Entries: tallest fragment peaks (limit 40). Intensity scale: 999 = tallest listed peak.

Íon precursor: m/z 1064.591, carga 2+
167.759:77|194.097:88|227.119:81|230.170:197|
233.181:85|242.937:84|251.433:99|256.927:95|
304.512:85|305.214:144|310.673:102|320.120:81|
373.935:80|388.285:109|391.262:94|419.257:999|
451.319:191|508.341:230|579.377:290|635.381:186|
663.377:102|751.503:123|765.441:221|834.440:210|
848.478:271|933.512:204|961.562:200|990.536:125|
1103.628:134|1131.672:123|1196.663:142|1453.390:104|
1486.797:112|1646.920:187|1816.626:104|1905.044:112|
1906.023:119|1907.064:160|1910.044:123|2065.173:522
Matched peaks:
| m/z | ion |
|---|---|
| 451.32 | y1 |
| 508.34 | y2 |
| 579.38 | y3 |
| 765.44 | y5 |
| 419.26 | b1 |
| 663.38 | b3 |
| 834.44 | b5 |
| 933.51 | b6 |
| 990.54 | b7 |
| 848.48 | y6-CH4SO |
| 961.56 | y7-CH4SO |
| 1131.67 | y9-CH4SO |
| 391.26 | a1 |
| 635.38 | a3 |
| 305.21 | cleaved tag |
Potential peptides:
  [TMTpro]-NPFGNVGLLM[Oxidation]GEAGK[TMTpro] (very high, 99%)
Monoisotopic mass: 2127.1644 Da; Intensity explained: 53%; Backbone bonds with an ion: 9 of 14; Protein: Very long-chain specific acyl-CoA dehydrogenase, mitochondrial (Acadvl, P50544); Position in protein: 494-508; Protein's organism: Mus musculus; Measured neutral mass: 2127.167 Da; Order taken from the database: P2-F3, G4-N5, L8-M10, G11-E12

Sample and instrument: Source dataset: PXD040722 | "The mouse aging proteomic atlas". This sample is of Mus musculus origin. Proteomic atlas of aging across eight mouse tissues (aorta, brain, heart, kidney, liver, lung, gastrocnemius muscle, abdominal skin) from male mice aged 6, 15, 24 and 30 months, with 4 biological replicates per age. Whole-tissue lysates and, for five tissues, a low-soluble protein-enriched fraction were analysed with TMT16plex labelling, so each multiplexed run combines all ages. The sample: strain: C57BL/6J; genotype: wild type; mixed in run: ages 6, 15, 24 and 30 months. The digest was prepared with trypsin. Instrument of acquisition: Orbitrap Fusion Lumos.